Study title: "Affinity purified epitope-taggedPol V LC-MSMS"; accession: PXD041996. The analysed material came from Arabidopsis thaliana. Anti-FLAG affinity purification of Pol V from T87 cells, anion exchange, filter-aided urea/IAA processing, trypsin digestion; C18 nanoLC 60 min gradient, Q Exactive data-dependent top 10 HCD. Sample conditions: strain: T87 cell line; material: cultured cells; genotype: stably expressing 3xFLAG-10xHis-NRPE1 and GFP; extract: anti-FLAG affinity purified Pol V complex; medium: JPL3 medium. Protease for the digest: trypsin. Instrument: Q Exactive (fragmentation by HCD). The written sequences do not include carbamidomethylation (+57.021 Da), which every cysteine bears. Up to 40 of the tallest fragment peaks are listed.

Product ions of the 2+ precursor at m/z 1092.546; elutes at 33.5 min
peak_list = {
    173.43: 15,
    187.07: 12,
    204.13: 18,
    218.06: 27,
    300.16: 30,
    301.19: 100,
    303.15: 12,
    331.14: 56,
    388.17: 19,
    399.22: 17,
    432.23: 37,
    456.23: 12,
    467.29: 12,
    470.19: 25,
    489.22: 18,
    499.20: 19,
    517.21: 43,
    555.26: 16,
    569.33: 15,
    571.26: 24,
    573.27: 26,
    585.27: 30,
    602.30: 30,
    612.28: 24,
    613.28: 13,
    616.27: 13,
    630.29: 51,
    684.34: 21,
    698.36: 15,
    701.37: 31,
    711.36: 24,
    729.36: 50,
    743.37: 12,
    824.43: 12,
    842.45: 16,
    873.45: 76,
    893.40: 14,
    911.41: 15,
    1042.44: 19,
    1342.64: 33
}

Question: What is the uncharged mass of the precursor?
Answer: 2183.077 Da = 2 × (m/z − 1.00728).

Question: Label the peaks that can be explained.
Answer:
204.13 → y2
301.19 → y3
432.23 → y4
873.45 → y9
1342.64 → y13
218.06 → b2
331.14 → b3
388.17 → b4
517.21 → b5
630.29 → b6
729.36 → b7
842.45 → b8
701.37 → y7-H2O
499.20 → b5-H2O
612.28 → b6-H2O
711.36 → b7-H2O
824.43 → b8-H2O
303.15 → a3
489.22 → a5
602.30 → a6
187.07 → int(GE)
300.16 → int(LGE)
470.19 → int(PENE)
573.27 → int(PGSSIM)

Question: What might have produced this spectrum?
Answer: CGLGELVLPENEPGSSIMPGK, 99%

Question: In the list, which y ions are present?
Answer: y2, y3, y4, y9 and y13.

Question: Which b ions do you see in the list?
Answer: b2, b3, b4, b5, b6, b7 and b8.

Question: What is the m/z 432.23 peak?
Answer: The m/z 432.23 peak is y4, meaning the last 4 residues (MPGK), charge 1+.

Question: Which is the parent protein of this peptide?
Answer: Fumarate hydratase 1, mitochondrial (FUM1, P93033), residues 332 to 352; the same sequence is also encoded elsewhere (other genes: 2).